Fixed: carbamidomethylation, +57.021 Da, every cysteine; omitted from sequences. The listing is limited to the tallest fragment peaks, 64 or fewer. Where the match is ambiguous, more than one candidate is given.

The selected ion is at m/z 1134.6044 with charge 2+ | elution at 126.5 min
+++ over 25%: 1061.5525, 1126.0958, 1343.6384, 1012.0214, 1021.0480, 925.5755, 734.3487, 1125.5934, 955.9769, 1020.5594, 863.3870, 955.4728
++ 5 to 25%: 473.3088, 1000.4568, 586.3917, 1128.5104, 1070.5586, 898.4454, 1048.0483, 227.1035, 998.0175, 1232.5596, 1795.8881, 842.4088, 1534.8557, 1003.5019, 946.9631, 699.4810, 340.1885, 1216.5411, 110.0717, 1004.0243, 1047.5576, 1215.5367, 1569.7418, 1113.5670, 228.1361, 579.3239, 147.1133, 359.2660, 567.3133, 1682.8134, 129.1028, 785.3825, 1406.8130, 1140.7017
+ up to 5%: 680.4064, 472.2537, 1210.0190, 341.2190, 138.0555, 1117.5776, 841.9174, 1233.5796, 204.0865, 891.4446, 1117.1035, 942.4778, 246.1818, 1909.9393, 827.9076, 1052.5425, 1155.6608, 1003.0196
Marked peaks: {"y(1) +K": 147.1133, "y(2) +V": 246.1818, "y(3) +L": 359.2660, "y(4) +N": 473.3088, "y(5) +L": 586.3917, "y(6) +I": 699.4810, "y(8) +PE": 925.5755, "y(10) +SK": 1140.7017, "y(13) +EHQ": 1534.8557, "y(17) 2+": 1020.5594, "b(4)": 472.2537, "b(6) +FD": 734.3487, "b(7) +E": 863.3870, "b(8) +H": 1000.4568, "b(9) +Q": 1128.5104, "b(10) +S": 1215.5367, "b(11) +K": 1343.6384, "b(13) +PE": 1569.7418, "b(13) 2+": 785.3825, "b(14) +I": 1682.8134, "b(14) 2+": 841.9174, "b(15) +L": 1795.8881, "b(15) 2+": 898.4454, "b(16) +N": 1909.9393, "b(16) 2+": 955.4728, "b(17) 2+ +L": 1012.0214, "b(18) 2+ +V": 1061.5525, "y(1)-H2O": 129.1028, "b(16)-NH3 2+": 946.9631, "b(17)-H2O 2+": 1003.0196, "b(17)-NH3 2+": 1003.5019, "b(18)-H2O 2+": 1052.5425, "parent-H2O 2+": 1125.5934, "parent-NH3 2+": 1126.0958, "PE internal": 227.1035, "LN internal": 228.1361, "PEI internal": 340.1885, "ILN internal": 341.2190, "PEILN internal": 567.3133, "imm H": 110.0717, "b(16) 2+ 13C": 955.9769, "b(10) 13C": 1216.5411}
Sequences that fit:
- VESRFDEHQSKPEILNLVK [almost certain, 99%]
Molecular formula: C100H162N28O32
Theoretical neutral mass: 2267.1910 Da
Bond coverage: 14 of 18
Neutral mass: 2267.194 Da
Order not fixed by the main ion series: V1-E2, S3-R4, F5-D6, P12-E13

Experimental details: Taxon: Homo sapiens. Recorded for this sample: material: cells; extract: HLA class I bound peptides (immunoprecipitation); fraction: SCX fraction 3. The technique used to fragment the peptides was HCD.